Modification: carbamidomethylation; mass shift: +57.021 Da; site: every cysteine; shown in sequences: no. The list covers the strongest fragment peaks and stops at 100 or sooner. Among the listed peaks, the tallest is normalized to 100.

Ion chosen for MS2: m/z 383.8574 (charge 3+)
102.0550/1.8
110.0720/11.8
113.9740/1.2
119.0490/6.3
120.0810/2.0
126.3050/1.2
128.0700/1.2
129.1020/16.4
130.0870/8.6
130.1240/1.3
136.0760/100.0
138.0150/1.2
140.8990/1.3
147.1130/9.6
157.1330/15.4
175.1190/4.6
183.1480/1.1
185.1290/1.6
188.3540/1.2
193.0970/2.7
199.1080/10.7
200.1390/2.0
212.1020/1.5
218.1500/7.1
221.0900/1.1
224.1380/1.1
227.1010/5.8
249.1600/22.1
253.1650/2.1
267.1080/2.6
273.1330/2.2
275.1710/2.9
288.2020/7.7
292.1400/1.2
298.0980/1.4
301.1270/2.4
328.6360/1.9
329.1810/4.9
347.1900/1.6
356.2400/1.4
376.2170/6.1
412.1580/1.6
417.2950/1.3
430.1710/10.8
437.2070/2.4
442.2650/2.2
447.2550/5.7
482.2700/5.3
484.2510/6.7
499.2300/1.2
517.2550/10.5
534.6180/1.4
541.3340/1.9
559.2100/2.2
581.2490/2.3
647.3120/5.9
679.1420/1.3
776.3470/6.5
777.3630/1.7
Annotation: {"147.11": "y1+", "218.15": "y2+", "347.19": "y3+", "484.25": "y4+", "647.31": "y5+", "776.35": "y6+", "437.21": "y7++", "129.10": "y1-H2O+", "130.09": "y1-NH3+", "200.14": "y2-H2O+", "329.18": "y3-H2O+", "249.16": "a2+", "199.11": "int. PE-CO", "227.10": "int. PE", "267.11": "int. HE", "273.13": "int. YH-CO", "301.13": "int. YH", "412.16": "int. EYH-H2O", "430.17": "int. EYH", "559.21": "int. EYHE", "102.06": "imm. E", "110.07": "imm. H", "136.08": "imm. Y"}
Candidate peptides:
- YLPEYHEAK	99%
Mods: none; Chemical formula: C54H76N12O16; Mass error: +0.1 ppm; Share of listed intensity explained: 70%; From protein: Uroporphyrinogen decarboxylase (NCU02771, Q7SE23); Protein positions: 65-73; Protein's organism: Neurospora crassa; Observed mass: 1148.550 Da; Order not shown by the fragments: Y1-L2

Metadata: The sample was taken from Neurospora crassa. Conditions of this sample: strain: FGSC 2489; genotype: wild type; medium: Vogel's salts, pre-grown on 2% sucrose; treatment: glucomannodextrins; dose: 2 mM; time: 2 minute. Enzyme used for proteolysis: trypsin. Which instrument? Q Exactive.